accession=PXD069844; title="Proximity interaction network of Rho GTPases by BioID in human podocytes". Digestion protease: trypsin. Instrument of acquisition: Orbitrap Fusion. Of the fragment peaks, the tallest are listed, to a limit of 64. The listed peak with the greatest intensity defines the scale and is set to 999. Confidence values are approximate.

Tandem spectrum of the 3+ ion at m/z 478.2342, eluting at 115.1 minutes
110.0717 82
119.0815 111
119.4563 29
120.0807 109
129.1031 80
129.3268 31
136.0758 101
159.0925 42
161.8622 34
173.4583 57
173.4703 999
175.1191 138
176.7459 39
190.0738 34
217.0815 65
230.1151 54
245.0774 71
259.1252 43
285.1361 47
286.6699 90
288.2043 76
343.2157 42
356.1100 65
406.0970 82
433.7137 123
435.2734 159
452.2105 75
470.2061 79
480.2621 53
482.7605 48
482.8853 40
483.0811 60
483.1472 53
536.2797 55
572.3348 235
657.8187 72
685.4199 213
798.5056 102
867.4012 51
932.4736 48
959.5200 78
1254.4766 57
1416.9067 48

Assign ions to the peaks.
y1 +R 175.1191; y2 +L 288.2043; y3 +F 435.2734; y4 +H 572.3348; y4^2 286.6699; y5 +L 685.4199; y5^2 343.2157; y6 +I 798.5056; y7 +C[Carboxymethyl] 959.5200; y7^2 480.2621; b2 +TQ 230.1151; y8-NH3^2 536.2797; y10-NH3^2 657.8187; int. DEC[Carboxymethyl] 406.0970; imm(H) 110.0717; imm(F) 120.0807

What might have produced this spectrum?
- TQDEC[Carboxymethyl]ILHFLR - secure, 99%

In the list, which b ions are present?
b2.

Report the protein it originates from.
SWI/SNF complex subunit SMARCC1 (SMARCC1, Q92922), residues 653 to 663 (not unique: other genes encoding it, 1).

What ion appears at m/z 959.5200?
It is y7 at m/z 959.5200: the last 7 residues (CILHFLR), charge 1+.